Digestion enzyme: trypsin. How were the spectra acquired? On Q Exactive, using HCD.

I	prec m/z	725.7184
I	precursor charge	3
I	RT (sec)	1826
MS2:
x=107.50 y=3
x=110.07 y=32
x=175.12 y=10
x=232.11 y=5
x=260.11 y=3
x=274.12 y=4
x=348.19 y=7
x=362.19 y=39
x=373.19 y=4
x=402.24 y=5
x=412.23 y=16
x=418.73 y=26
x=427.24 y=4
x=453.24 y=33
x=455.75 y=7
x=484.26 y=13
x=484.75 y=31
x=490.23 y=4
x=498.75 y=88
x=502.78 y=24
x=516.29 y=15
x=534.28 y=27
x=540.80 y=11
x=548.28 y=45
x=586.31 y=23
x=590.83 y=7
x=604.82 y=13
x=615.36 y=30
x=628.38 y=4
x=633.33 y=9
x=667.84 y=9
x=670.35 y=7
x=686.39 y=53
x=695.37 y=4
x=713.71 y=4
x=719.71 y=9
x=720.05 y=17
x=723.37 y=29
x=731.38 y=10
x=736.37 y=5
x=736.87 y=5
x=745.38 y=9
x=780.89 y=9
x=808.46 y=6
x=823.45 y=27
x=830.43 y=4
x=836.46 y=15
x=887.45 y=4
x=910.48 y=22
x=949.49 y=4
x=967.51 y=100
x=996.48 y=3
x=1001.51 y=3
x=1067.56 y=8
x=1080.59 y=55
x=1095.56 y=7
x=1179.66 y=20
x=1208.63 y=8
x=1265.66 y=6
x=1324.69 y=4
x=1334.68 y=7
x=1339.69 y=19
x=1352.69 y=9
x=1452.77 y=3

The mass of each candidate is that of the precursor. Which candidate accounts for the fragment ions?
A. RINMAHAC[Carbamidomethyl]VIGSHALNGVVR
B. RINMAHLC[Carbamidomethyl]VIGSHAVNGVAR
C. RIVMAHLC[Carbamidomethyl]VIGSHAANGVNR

Pick B, RINMAHLC[Carbamidomethyl]VIGSHAVNGVAR. The counts of b and y ions that match are 5 for A, 35 for B and 5 for C.

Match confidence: confident
Peaks accounted for: 110.07 [immonium H], 175.12 [y1+], 232.11 [C[Carbamidomethyl]V-CO internal], 260.11 [C[Carbamidomethyl]V internal], 274.12 [LC[Carbamidomethyl] internal], 362.19 [b6++], 373.19 [LC[Carbamidomethyl]V internal], 402.24 [y4+], 412.23 [y8++], 418.73 [b7++], 455.75 [y9++], 484.26 [y10++], 490.23 [b8-NH3++], 498.75 [b8++], 516.29 [y5+], 540.80 [y11++], 548.28 [b9++], 586.31 [b5+], 604.82 [b10++], 615.36 [y6+], 633.33 [b11++], 667.84 [b12-H2O++], 670.35 [y13++], 686.39 [y7+], 695.37 [a6+], 719.71 [parent-H2O+++], 720.05 [parent-NH3+++], 723.37 [b6+], 736.37 [b13-H2O++], 736.87 [b13-NH3++], 745.38 [b13++], 780.89 [b14++], 808.46 [a7+], 823.45 [y8+], 830.43 [b15++], 836.46 [b7+], 887.45 [b16++], 910.48 [y9+], 949.49 [y10-H2O+], 967.51 [y10+], 996.48 [b8+], 1001.51 [y19-NH3++], 1067.56 [a9+], 1080.59 [y11+], 1095.56 [b9+], 1179.66 [y12+], 1208.63 [b10+], 1265.66 [b11+], 1334.68 [b12-H2O+], 1339.69 [y13+], 1352.69 [b12+], 1452.77 [y14+]